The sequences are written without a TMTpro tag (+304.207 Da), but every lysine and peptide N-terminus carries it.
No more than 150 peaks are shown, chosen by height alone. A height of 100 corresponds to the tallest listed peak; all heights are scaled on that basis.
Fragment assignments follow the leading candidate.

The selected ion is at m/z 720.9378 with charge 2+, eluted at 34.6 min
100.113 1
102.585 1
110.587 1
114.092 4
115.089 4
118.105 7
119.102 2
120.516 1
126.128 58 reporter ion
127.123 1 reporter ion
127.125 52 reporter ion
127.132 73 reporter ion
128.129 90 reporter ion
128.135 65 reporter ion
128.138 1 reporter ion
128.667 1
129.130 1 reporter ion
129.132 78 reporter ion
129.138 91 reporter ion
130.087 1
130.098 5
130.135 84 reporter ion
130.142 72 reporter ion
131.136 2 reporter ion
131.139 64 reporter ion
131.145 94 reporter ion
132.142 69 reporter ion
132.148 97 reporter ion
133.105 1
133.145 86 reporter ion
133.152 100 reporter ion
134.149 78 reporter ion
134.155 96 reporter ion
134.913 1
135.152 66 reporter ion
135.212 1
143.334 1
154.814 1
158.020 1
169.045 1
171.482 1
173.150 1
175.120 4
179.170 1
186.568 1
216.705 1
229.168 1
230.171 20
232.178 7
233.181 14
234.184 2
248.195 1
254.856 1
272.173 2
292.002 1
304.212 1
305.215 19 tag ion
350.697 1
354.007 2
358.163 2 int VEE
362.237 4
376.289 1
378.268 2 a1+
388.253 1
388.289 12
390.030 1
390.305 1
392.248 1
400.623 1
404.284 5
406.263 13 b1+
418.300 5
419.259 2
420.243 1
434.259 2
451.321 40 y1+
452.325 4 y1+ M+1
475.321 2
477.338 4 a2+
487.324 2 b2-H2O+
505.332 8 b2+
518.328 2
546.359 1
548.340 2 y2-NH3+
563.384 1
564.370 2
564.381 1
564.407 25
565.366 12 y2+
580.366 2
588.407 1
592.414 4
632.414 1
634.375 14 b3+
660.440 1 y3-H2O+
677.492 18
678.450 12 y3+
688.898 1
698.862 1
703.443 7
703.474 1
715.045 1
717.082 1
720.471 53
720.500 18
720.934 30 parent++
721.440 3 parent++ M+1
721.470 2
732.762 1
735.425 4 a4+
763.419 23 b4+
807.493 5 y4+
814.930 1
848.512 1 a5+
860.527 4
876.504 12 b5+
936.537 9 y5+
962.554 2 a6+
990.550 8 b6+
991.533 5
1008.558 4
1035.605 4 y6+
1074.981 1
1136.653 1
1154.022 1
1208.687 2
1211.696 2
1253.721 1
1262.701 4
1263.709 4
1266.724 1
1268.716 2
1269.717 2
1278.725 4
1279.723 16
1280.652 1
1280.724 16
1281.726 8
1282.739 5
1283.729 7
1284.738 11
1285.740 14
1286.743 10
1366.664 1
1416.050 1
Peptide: TVEELNK
ID confidence: confident
Not ruled out: none
Mods: only the fixed ones; Elemental formula: C51[13C]14H111N11[15N]4O20; Calculated monoisotopic mass: 1439.8481 Da; Precursor neutral mass: 1439.861 Da

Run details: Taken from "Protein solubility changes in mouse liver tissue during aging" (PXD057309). Taxon: Mus musculus. Recorded for this sample: run type: fraction series; material: liver; fraction: 31. Proteins were digested with trypsin. Which instrument and fragmentation? Orbitrap Exploris 480 and HCD.